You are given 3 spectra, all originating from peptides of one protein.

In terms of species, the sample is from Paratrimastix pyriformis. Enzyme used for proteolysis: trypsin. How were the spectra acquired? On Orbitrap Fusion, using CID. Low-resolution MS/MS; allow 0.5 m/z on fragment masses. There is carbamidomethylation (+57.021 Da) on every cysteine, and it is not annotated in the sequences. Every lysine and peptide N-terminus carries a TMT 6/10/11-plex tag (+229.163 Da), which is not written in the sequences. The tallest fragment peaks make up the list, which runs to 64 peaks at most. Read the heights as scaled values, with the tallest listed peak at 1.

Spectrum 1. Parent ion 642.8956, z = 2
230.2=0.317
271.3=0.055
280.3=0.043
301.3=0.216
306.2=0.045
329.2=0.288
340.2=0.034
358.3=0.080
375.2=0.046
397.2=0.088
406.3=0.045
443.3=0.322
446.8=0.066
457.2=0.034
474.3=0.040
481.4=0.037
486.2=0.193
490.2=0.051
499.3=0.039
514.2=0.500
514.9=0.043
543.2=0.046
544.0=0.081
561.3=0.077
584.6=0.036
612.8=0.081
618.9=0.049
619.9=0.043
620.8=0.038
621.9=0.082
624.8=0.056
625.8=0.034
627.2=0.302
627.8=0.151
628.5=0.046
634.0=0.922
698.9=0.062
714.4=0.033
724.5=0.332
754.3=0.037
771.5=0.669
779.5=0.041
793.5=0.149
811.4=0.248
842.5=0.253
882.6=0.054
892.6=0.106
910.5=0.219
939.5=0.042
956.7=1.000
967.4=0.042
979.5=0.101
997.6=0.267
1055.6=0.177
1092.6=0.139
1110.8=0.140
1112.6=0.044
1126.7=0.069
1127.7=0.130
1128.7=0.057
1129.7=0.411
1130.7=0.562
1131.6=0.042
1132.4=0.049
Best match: VNAPLSVSLR (99%)
Fragment assignments:
230.2=0.317 = n/a
271.3=0.055 = y2-NH3
280.3=0.043 = n/a
301.3=0.216 = a1
306.2=0.045 = n/a
329.2=0.288 = b1
340.2=0.034 = n/a
358.3=0.080 = y3-NH3
375.2=0.046 = y3
397.2=0.088 = n/a
406.3=0.045 = n/a
443.3=0.322 = b2
446.8=0.066 = n/a
457.2=0.034 = y4-NH3
474.3=0.040 = y4
481.4=0.037 = n/a
486.2=0.193 = a3
490.2=0.051 = n/a
499.3=0.039 = n/a
514.2=0.500 = b3
514.9=0.043 = n/a
543.2=0.046 = n/a
544.0=0.081 = n/a
561.3=0.077 = y5
584.6=0.036 = n/a
612.8=0.081 = n/a
618.9=0.049 = n/a
619.9=0.043 = n/a
620.8=0.038 = n/a
621.9=0.082 = n/a
624.8=0.056 = n/a
625.8=0.034 = n/a
627.2=0.302 = n/a
627.8=0.151 = n/a
628.5=0.046 = n/a
634.0=0.922 = precursor-H2O++
698.9=0.062 = n/a
714.4=0.033 = n/a
724.5=0.332 = b5
754.3=0.037 = n/a
771.5=0.669 = y7
779.5=0.041 = n/a
793.5=0.149 = b6-H2O
811.4=0.248 = b6
842.5=0.253 = y8
882.6=0.054 = a7
892.6=0.106 = b7-H2O
910.5=0.219 = b7
939.5=0.042 = y9-NH3
956.7=1.000 = y9
967.4=0.042 = n/a
979.5=0.101 = b8-H2O
997.6=0.267 = b8
1055.6=0.177 = n/a
1092.6=0.139 = b9-H2O
1110.8=0.140 = b9
1112.6=0.044 = n/a
1126.7=0.069 = n/a
1127.7=0.130 = n/a
1128.7=0.057 = n/a
1129.7=0.411 = n/a
1130.7=0.562 = n/a
1131.6=0.042 = n/a
1132.4=0.049 = n/a

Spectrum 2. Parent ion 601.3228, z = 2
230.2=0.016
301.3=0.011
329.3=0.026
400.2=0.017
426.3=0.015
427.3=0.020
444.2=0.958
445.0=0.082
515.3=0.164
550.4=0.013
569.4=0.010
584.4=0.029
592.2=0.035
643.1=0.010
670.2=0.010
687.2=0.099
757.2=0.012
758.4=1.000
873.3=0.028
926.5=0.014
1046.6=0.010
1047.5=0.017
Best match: VADQDPATR (99%)
Fragment assignments:
230.2=0.016 = n/a
301.3=0.011 = n/a
329.3=0.026 = b1
400.2=0.017 = n/a
426.3=0.015 = n/a
427.3=0.020 = y4-NH3
444.2=0.958 = y4
445.0=0.082 = y4 iso1
515.3=0.164 = b3
550.4=0.013 = n/a
569.4=0.010 = n/a
584.4=0.029 = n/a
592.2=0.035 = precursor-H2O++
643.1=0.010 = n/a
670.2=0.010 = n/a
687.2=0.099 = y6
757.2=0.012 = n/a
758.4=1.000 = b5
873.3=0.028 = y8
926.5=0.014 = b7
1046.6=0.010 = n/a
1047.5=0.017 = n/a

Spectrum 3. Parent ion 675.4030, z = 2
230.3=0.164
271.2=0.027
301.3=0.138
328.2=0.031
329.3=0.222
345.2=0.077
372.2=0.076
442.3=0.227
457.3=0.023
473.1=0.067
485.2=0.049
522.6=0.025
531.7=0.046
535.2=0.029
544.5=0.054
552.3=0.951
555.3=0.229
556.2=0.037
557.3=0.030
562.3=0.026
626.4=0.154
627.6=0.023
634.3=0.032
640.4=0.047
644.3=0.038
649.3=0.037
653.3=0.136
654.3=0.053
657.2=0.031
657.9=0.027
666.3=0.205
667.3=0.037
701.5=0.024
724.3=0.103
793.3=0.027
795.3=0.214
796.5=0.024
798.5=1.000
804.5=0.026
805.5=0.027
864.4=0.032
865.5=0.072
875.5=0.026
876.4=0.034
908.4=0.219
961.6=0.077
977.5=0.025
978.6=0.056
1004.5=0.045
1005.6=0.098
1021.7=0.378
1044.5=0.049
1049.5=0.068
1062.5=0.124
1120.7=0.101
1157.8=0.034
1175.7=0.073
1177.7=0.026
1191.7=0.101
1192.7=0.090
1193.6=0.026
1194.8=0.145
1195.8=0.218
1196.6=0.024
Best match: VLLAGDYTLR (99%)
Fragment assignments:
230.3=0.164 = n/a
271.2=0.027 = y2-NH3
301.3=0.138 = a1
328.2=0.031 = n/a
329.3=0.222 = b1
345.2=0.077 = n/a
372.2=0.076 = y3-NH3
442.3=0.227 = b2
457.3=0.023 = n/a
473.1=0.067 = n/a
485.2=0.049 = n/a
522.6=0.025 = n/a
531.7=0.046 = n/a
535.2=0.029 = n/a
544.5=0.054 = n/a
552.3=0.951 = y4
555.3=0.229 = b3
556.2=0.037 = b3 iso1
557.3=0.030 = n/a
562.3=0.026 = n/a
626.4=0.154 = b4
627.6=0.023 = n/a
634.3=0.032 = n/a
640.4=0.047 = n/a
644.3=0.038 = n/a
649.3=0.037 = y5-H2O
653.3=0.136 = n/a
654.3=0.053 = n/a
657.2=0.031 = n/a
657.9=0.027 = n/a
666.3=0.205 = precursor-H2O++
667.3=0.037 = n/a
701.5=0.024 = n/a
724.3=0.103 = y6
793.3=0.027 = n/a
795.3=0.214 = y7
796.5=0.024 = y7 iso1
798.5=1.000 = b6
804.5=0.026 = n/a
805.5=0.027 = n/a
864.4=0.032 = n/a
865.5=0.072 = n/a
875.5=0.026 = n/a
876.4=0.034 = n/a
908.4=0.219 = y8
961.6=0.077 = b7
977.5=0.025 = n/a
978.6=0.056 = n/a
1004.5=0.045 = y9-NH3
1005.6=0.098 = n/a
1021.7=0.378 = y9
1044.5=0.049 = b8-H2O
1049.5=0.068 = n/a
1062.5=0.124 = b8
1120.7=0.101 = n/a
1157.8=0.034 = b9-H2O
1175.7=0.073 = b9
1177.7=0.026 = n/a
1191.7=0.101 = n/a
1192.7=0.090 = n/a
1193.6=0.026 = n/a
1194.8=0.145 = n/a
1195.8=0.218 = n/a
1196.6=0.024 = n/a

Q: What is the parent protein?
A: U3 small nucleolar RNA-associated protein 6 (PAPYR_1408, A0ABQ8USW3).

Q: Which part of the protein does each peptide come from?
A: VLLAGDYTLR (235-244), VADQDPATR (475-483), VNAPLSVSLR (689-698).

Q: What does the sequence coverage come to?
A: 3% of the protein: 29 of 1000 residues.